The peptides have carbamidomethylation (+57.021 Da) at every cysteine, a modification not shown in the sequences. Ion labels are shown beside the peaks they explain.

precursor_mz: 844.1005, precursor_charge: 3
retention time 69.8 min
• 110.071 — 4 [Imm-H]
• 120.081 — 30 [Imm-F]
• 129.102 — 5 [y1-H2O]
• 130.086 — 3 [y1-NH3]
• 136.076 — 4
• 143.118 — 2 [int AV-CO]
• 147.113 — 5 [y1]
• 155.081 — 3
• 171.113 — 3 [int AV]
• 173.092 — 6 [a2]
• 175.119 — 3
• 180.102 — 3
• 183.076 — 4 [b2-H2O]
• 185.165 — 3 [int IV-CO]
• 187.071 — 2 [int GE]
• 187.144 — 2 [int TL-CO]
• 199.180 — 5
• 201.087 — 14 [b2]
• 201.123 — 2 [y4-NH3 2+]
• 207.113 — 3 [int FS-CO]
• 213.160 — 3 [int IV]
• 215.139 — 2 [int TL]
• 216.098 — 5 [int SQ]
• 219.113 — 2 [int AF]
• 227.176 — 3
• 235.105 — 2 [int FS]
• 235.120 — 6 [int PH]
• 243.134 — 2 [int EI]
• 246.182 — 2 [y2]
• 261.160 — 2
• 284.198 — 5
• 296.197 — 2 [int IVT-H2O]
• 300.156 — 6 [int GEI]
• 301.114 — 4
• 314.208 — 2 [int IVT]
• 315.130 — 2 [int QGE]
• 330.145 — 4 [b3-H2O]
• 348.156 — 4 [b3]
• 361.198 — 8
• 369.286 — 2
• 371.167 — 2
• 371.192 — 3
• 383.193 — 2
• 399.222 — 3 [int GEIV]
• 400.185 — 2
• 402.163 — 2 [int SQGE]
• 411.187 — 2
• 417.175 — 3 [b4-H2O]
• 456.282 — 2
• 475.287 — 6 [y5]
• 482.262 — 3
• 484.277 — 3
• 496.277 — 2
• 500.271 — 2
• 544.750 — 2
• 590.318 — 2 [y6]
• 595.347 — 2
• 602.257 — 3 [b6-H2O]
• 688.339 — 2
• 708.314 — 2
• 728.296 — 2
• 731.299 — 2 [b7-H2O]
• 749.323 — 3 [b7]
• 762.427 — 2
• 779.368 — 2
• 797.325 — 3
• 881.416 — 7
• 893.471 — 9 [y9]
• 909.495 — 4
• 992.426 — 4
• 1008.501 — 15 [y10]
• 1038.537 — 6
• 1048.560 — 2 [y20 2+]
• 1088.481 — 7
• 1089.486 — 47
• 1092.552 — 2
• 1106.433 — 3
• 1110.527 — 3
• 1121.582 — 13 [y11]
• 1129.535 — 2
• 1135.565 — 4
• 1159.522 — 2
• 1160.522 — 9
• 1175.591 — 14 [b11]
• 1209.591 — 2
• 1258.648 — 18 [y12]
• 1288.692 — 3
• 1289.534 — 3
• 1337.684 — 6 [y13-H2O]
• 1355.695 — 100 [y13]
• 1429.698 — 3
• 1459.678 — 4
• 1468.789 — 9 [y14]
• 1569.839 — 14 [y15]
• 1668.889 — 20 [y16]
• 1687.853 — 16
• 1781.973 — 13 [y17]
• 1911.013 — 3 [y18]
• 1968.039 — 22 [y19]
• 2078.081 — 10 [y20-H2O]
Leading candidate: EAFSQGEIVTLPHIDGFVDGTAVK - very strong
Modified residues: none; Chemical formula: C114H176N28O37; Calculated mass: 2529.2751 Da; Precursor mass error: +1.8 ppm; Neutral mass: 2529.280 Da

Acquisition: The peptides result from digestion with trypsin. The instrument was Orbitrap Exploris 480.